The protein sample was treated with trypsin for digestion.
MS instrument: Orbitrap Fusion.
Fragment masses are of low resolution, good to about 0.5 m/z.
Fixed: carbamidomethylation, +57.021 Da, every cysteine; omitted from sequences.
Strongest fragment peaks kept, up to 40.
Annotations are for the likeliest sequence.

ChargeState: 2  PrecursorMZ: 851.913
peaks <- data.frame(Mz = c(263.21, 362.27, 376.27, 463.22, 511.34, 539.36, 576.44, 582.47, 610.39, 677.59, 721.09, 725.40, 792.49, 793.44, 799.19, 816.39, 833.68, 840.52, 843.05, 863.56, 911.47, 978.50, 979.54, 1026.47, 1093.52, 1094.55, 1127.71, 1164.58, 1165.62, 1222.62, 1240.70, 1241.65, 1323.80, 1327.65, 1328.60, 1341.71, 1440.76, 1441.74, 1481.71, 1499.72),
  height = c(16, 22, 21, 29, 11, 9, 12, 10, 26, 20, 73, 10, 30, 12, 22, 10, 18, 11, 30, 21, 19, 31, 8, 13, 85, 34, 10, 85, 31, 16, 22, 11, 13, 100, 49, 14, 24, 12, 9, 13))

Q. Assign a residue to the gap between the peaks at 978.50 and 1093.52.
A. That is a gap of 115.02, so it matches aspartate (D) (residue mass 115.03).

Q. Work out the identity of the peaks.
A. 362.27: y4 | 463.22: y5 +T | 576.44: y6 +L | 677.59: y7 +T | 792.49: y8 +D | 863.56: y9 +A | 978.50: y10 +D | 1093.52: y11 +D | 1164.58: y12 +A | 1327.65: y13 +Y | 1440.76: y14 +I | 721.09: y14²⁺ | 263.21: b2 +VY | 376.27: b3 +I | 539.36: b4 +Y | 610.39: b5 +A | 725.40: b6 +D | 840.52: b7 +D | 911.47: b8 +A | 1026.47: b9 +D | 1240.70: b11 +TL | 1341.71: b12 +T | 1499.72: b14 +SA | 1222.62: b11-H2O | 1481.71: b14-H2O | 511.34: a4 | 582.47: a5 | 843.05: parent-H2O²⁺ | 793.44: y8 13C | 979.54: y10 13C | 1094.55: y11 13C | 1165.62: y12 13C | 1241.65: b11 13C | 1328.60: y13 13C | 1441.74: y14 13C

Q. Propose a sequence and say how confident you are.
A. VYIYADDADTLTSAGK
Estimated probability: 0.99